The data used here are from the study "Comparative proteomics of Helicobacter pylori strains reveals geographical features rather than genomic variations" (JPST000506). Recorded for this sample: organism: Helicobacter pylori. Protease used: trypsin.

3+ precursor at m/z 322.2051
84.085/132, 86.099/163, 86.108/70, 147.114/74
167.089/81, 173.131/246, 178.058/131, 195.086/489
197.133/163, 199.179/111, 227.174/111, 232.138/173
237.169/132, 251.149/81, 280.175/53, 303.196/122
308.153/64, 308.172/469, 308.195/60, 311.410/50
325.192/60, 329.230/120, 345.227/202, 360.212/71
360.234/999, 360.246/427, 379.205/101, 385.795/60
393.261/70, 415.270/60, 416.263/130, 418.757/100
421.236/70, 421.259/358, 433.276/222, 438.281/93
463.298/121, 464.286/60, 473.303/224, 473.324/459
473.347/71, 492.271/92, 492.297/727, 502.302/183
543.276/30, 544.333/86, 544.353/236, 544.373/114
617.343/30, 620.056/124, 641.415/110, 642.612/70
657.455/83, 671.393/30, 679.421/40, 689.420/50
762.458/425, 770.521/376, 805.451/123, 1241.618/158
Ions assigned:
y1 147.114
y3 360.234
y4 473.324
y4^2+ 237.169
y5 544.353
y6 657.455
y6^2+ 329.230
y7 770.521
b2 195.086
b3 308.172
b4 421.259
b5 492.297
b6^2+ 303.196
a2 167.089
a3 280.175
a4 393.261
int II-CO 199.179
int II 227.174
int HI 251.149
Imm-L/I 86.099
Top candidate: GHIIAIGRK
Probability correct: 99%
Modifications: none
Chemical formula: C43H77N15O10
Monoisotopic mass: 963.5978 Da
Mass error: -4.5 ppm
Explained intensity: 52%
Bond coverage: 6 of 8
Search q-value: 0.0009
Precursor neutral mass: 963.593 Da
Residues the ladder does not order: G1-H2, G7-R8